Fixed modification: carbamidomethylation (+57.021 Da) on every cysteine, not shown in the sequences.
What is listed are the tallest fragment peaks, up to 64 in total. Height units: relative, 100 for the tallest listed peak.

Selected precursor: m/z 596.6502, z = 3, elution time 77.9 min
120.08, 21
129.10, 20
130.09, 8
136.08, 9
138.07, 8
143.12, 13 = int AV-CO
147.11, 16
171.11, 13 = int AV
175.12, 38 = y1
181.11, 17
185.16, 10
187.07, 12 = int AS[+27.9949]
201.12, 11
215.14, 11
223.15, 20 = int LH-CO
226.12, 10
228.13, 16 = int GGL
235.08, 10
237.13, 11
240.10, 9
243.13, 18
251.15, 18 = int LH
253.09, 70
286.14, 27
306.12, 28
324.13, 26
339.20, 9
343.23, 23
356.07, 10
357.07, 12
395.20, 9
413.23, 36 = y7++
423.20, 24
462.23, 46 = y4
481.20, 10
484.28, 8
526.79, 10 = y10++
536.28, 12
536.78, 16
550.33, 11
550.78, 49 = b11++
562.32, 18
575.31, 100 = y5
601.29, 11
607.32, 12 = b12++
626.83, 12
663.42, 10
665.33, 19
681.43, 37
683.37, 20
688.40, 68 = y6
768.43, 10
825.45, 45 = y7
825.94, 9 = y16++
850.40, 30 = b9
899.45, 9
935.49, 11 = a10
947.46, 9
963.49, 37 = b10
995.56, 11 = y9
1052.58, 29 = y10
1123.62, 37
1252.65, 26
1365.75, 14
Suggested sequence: HEAVLAS[+27.9949]GGLHIIGTER
Conf.: 0.55
Also possible: HEAVLS[+27.9949]AGGLHIIGTER (confidence 0.20); [+27.9949]-HEAVLASGGLHIIGTER (confidence 0.05)
Precursor neutral mass: 1786.929 Da

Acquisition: Proteolysis: trypsin. Measured on Q Exactive (HCD).